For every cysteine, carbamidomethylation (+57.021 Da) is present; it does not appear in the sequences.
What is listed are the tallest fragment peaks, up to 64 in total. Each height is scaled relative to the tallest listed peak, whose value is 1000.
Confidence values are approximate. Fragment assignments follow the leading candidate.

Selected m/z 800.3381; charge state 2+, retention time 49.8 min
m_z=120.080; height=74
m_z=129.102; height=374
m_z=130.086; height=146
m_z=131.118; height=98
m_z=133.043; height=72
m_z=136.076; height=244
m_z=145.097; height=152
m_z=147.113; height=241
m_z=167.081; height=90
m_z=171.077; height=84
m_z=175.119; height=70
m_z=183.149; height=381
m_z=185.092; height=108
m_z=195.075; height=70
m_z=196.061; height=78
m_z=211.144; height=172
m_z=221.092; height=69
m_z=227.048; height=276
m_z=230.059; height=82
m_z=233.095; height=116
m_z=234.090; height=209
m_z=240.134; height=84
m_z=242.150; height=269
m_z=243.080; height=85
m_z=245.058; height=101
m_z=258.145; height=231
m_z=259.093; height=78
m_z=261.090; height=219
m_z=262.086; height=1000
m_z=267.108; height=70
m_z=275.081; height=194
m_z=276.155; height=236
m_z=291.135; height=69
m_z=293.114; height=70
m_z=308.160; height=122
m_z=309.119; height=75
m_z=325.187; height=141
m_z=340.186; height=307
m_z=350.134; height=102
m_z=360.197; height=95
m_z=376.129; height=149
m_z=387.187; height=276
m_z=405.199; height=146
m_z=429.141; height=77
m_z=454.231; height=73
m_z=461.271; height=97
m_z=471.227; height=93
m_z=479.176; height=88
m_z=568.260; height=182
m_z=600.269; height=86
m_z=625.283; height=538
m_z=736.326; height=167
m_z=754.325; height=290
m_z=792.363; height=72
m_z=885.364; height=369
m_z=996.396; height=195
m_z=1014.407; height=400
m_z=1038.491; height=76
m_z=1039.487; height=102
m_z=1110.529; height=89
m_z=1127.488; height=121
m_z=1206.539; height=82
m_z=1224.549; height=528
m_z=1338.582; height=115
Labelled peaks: 129.102 = y1-H2O, 130.086 = y1-NH3, 133.043 = C(cam) immonium, 136.076 = Y immonium, 147.113 = y1, 183.149 = int(PI-CO), 211.144 = int(PI), 221.092 = int(GY), 233.095 = int(EM-CO), 234.090 = a2, 243.080 = int(EM-H2O), 258.145 = y2-H2O, 259.093 = int(EE), 261.090 = int(EM), 262.086 = b2, 275.081 = int(CN), 276.155 = y2, 293.114 = int(YE), 325.187 = int(NPI), 340.186 = int(PIE), 350.134 = int(EGY), 376.129 = b3, 387.187 = y3-H2O, 405.199 = y3, 454.231 = int(NPIE), 471.227 = int(PIEM), 479.176 = int(EGYE), 568.260 = y4, 600.269 = int(PIEME), 625.283 = y5, 754.325 = y6, 885.364 = y7, 996.396 = y8-H2O, 1014.407 = y8, 1127.488 = y9, 1206.539 = y10-H2O, 1224.549 = y10, 1338.582 = y11
Assignment: TCNPIEMEGYEEK (confident, 99%)
Calculated mass: 1598.6593 Da
Error: +1.5 ppm
Matched intensity: 75%
Bond coverage: 11 of 12
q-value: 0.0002
From protein: Acetyl-coenzyme A carboxylase carboxyl transferase subunit beta (accD, Q73Q54)
Observed mass: 1598.662 Da
Residues the ladder does not order: T1-C2

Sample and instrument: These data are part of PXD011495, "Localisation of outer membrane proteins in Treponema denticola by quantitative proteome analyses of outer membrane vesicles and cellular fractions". Sample species: Treponema denticola ATCC 35405. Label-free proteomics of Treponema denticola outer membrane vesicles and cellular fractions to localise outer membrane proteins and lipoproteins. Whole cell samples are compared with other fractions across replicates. Experimental condition: strain: ATCC 35405. Proteolysis was carried out with trypsin. Acquisition instrument: Q Exactive.